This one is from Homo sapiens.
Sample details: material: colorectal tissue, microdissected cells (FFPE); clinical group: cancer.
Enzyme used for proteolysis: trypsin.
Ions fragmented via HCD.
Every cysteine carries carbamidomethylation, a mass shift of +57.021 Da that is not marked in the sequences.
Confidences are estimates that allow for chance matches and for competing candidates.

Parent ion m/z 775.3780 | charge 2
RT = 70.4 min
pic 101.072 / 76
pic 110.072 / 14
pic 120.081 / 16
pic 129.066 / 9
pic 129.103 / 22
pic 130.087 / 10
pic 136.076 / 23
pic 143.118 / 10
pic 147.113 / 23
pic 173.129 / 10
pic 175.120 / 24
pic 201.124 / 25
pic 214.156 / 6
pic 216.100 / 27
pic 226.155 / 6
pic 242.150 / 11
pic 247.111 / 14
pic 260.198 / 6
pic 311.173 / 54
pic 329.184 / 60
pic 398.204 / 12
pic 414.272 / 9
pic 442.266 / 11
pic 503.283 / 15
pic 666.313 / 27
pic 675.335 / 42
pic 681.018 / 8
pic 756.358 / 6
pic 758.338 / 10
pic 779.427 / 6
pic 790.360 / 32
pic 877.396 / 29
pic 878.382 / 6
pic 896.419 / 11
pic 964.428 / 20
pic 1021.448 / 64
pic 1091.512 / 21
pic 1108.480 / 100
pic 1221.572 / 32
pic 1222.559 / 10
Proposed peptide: LSQLSGSSDGDNELK - very strong
Modified residues: none
Elemental formula: C62H104N18O28
Theoretical neutral mass: 1548.7267 Da
Mass error: +9.5 ppm
Matched intensity: 78%
Bonds covered: 11 of 14
Measured neutral mass: 1548.741 Da
Fragment assignments: y1 = 147.11 | y2 = 260.20 | y4 = 503.28 | y6 = 675.34 | y7 = 790.36 | y8 = 877.40 | y9 = 964.43 | y10 = 1021.45 | y11 = 1108.48 | y12 = 1221.57 | b2 = 201.12 | b3 = 329.18 | b4 = 442.27 | y1-H2O = 129.10 | y1-NH3 = 130.09 | y13-H2O++ = 666.31 | b3-H2O = 311.17 | a2 = 173.13 | a4 = 414.27 | int QL-CO = 214.16 | int SQ = 216.10 | int QL = 242.15 | imm(Q) = 101.07